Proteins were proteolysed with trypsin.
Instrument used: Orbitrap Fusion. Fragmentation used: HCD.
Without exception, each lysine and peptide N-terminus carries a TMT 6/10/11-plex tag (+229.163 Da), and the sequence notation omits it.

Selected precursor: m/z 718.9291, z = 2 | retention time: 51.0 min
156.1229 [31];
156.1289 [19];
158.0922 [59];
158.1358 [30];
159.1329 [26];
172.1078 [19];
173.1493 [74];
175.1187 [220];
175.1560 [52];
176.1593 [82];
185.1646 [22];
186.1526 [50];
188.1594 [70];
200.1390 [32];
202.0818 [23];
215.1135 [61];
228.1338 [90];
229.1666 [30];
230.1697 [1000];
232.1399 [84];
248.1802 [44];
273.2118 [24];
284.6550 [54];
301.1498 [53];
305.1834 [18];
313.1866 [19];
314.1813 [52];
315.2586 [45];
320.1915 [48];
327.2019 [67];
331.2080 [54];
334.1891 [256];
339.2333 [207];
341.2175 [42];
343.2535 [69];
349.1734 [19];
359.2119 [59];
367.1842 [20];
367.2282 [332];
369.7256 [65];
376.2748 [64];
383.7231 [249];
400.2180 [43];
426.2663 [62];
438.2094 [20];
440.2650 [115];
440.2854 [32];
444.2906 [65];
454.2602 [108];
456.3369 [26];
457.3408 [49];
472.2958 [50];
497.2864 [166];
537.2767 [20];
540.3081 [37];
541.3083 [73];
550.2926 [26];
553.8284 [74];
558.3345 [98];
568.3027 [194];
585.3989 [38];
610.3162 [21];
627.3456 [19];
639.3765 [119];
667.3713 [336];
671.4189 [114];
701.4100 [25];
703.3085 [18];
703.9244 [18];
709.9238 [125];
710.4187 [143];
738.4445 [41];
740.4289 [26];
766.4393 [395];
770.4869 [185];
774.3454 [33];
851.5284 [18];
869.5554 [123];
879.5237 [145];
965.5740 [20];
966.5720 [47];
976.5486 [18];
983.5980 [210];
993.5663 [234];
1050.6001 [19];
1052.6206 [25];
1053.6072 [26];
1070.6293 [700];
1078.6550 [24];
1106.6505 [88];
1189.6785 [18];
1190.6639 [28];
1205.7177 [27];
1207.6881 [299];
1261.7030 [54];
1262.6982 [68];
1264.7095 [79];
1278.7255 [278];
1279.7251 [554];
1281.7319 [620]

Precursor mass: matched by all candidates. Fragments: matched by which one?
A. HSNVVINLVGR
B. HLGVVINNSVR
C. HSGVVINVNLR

Option: A; peptide: HSNVVINLVGR. b and y ions that find a matching peak: 23 for A, 3 for B and 5 for C.

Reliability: firm, 99%
Peaks accounted for: 158.09 y1-17, 175.12 y1, 200.14 int IN-28, 202.08 int SN, 215.11 y2-17, 228.13 int IN, 230.17 tag ion, 232.14 y2, 301.15 int SNV, 313.19 int NVV, 314.18 y3-17, 327.20 int VIN, 331.21 y3, 339.23 a1, 341.22 int INL, 367.23 b1, 383.72 b5^2, 400.22 int SNVV, 426.27 a2, 440.27 b6^2, 440.29 int VINL, 444.29 y4, 454.26 b2, 497.29 b7^2, 540.31 a3, 541.31 y5-17, 550.29 b3-18, 553.83 b8^2, 558.33 y5, 568.30 b3, 639.38 a4, 667.37 b4, 671.42 y6, 709.92 parent-18^2, 710.42 parent-17^2, 738.44 a5, 766.44 b5, 770.49 y7, 851.53 a6, 869.56 y8, 879.52 b6, 965.57 a7, 966.57 y9-17, 983.60 y9, 993.57 b7, 1052.62 y10-18, 1053.61 y10-17, 1070.63 y10, 1078.66 a8, 1106.65 b8, 1205.72 b9